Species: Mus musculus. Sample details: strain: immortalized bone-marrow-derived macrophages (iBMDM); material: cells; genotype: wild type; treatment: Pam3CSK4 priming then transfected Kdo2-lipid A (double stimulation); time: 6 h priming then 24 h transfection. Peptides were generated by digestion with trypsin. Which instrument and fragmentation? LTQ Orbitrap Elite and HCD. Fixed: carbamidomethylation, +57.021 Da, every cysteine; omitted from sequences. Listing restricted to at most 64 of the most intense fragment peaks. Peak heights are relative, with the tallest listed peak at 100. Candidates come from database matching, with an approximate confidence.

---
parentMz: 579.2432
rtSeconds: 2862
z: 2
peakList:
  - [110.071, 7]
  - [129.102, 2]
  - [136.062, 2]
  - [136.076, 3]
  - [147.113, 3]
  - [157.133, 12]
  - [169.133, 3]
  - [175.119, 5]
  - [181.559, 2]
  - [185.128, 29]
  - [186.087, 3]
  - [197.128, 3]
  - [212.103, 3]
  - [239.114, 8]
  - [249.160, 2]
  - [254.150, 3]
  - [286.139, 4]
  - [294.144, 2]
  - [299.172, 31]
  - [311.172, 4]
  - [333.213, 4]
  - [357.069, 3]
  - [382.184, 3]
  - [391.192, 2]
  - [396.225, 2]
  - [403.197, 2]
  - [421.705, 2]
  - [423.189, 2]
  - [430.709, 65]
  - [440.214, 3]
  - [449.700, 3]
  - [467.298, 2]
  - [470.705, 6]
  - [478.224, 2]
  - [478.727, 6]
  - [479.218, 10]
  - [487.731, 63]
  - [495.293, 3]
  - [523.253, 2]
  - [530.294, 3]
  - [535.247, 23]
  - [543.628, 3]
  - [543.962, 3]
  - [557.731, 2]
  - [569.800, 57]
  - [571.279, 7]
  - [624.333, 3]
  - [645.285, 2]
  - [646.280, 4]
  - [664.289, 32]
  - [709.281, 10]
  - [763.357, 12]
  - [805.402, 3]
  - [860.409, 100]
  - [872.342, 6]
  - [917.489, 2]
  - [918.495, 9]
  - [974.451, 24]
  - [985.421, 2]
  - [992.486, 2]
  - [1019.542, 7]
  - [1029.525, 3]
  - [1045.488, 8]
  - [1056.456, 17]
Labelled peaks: 175.119 -> y1 +R, 709.281 -> y5, 872.342 -> y6 +Y, 985.421 -> y7 +L, 286.139 -> b3 +GDL, 645.285 -> y5-CH4SO, 136.076 -> imm. Y
Peptide matches:
#1 GDLYEEEM(+15.99)R 45%